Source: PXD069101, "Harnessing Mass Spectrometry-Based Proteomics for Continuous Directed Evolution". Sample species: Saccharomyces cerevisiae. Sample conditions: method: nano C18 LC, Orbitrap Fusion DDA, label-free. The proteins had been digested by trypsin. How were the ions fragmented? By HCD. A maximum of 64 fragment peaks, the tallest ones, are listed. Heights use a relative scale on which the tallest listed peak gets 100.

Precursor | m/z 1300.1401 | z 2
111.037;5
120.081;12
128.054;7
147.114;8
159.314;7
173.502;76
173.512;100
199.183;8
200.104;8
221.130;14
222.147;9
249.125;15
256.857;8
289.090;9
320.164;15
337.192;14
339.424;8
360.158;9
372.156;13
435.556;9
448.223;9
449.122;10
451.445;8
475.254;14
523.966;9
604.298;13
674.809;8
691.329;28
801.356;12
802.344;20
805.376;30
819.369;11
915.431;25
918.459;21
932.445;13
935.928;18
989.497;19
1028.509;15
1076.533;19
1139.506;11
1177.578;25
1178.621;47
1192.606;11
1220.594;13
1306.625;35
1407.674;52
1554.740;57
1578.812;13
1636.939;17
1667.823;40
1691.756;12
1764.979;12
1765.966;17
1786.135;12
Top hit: TFAQENQLLFTETSALNSENVDK (firm)
PTMs: none
Molecular formula: C112H175N29O42
Calculated mass: 2598.2449 Da
Cleavages seen: 17 of 22
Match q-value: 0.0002
Source protein: GTP-binding protein YPT31/YPT8 (YPT31, P38555)
Location: 143-165
Taxon: Saccharomyces cerevisiae
Peak labels:
y14: 1554.74
y13: 1407.67
y15: 1667.82
y12: 1306.63
y7: 805.38
y6: 691.33
y11: 1177.58
b8-17: 915.43
y8: 918.46
b7-17: 802.34
y9: 989.50
y10: 1076.53
b2: 249.13
b9-17: 1028.51
b3: 320.16
a2: 221.13
y4: 475.25
y5: 604.30
internal QEN: 372.16
b7-18: 801.36
imm F: 120.08
b10: 1192.61
b7: 819.37
b4: 448.22
internal AQ: 200.10
y1: 147.11